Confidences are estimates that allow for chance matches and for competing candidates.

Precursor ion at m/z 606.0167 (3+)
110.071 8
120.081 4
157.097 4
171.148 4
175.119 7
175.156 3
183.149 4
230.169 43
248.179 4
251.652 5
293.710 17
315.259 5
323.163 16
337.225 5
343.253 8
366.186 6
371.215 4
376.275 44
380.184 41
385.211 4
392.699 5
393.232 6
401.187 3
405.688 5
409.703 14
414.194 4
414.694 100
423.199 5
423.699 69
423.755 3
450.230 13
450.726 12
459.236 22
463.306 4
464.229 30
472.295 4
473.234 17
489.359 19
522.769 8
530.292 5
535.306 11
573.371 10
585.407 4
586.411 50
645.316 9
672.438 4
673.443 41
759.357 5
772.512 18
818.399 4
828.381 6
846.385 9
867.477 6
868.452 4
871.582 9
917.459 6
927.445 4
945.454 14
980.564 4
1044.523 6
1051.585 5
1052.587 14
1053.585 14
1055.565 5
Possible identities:
1) (+229.16)-YHDNSVVVSPLK(+229.16) (very strong)
Calculated mass: 1815.0296 Da; Precursor mass error: -0.7 ppm; Backbone bonds with an ion: 11 of 11; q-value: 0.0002; Source protein: Ubiquitin-like modifier-activating enzyme ATG7 (ATG7, Q5ZKY2); Location: 209-220; Measured neutral mass: 1815.028 Da
Peak identities: y(1) 376.28 | y(2) 489.36 | y(3) 586.41 | y(3) 2+ 293.71 | y(4) 673.44 | y(4) 2+ 337.23 | y(5) 772.51 | y(6) 871.58 | b(1) 393.23 | b(2) 530.29 | b(3) 645.32 | b(3) 2+ 323.16 | b(4) 759.36 | b(4) 2+ 380.18 | b(5) 846.39 | b(5) 2+ 423.70 | b(6) 945.45 | b(6) 2+ 473.23 | b(7) 1044.52 | b(7) 2+ 522.77 | b(5)-H2O 828.38 | b(5)-H2O 2+ 414.69 | b(6)-H2O 927.45 | b(6)-H2O 2+ 464.23 | a(5) 818.40 | a(6) 917.46 | imm(H) 110.07 | whole tag 230.17

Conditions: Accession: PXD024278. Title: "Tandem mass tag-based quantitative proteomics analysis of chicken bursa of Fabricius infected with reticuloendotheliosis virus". The sample derives from Gallus gallus. Experimental condition: strain: specific-pathogen-free chicken; material: bursa of Fabricius; fraction: 5. The protein sample was treated with trypsin for digestion. Acquired on Q Exactive Plus with HCD.